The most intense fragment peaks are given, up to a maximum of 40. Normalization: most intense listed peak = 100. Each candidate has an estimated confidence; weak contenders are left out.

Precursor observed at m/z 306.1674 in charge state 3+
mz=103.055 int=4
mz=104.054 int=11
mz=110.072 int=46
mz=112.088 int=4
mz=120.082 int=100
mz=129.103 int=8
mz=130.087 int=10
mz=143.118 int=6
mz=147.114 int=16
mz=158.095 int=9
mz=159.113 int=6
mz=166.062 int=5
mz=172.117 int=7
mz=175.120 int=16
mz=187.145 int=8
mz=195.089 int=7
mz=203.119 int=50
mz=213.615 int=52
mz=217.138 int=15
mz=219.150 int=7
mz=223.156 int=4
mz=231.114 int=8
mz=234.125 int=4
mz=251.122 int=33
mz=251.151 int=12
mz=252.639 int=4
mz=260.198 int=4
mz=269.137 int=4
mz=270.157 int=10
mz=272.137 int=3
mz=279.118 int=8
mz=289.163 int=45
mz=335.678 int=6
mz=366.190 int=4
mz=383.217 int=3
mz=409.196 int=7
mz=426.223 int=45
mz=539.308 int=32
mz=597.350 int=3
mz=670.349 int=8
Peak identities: 104.054 [M immonium]; 110.072 [H immonium]; 112.088 [R-NH3 immonium]; 120.082 [F immonium]; 158.095 [y1-NH3]; 175.120 [y1]; 195.089 [internal-HG]; 213.615 [y4 2+]; 219.150 [a2]; 223.156 [internal-LH-CO]; 251.122 [internal-FM-CO]; 251.151 [internal-LH]; 270.157 [y5 2+]; 272.137 [y3-NH3]; 279.118 [internal-FM]; 289.163 [y3]; 335.678 [y6 2+]; 409.196 [y4-NH3]; 426.223 [y4]; 539.308 [y5]; 670.349 [y6]
Rank 1: VFMLHGGR - confident
Modifications: none
Monoisotopic mass: 915.4749 Da
Mass error: +6.0 ppm
Cleavages seen: 5 of 7
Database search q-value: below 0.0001

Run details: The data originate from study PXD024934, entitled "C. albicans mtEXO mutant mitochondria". Sample source (organism): Candida albicans. The protease here was trypsin. Fragment spectra were generated by HCD and measured on LTQ Orbitrap Elite.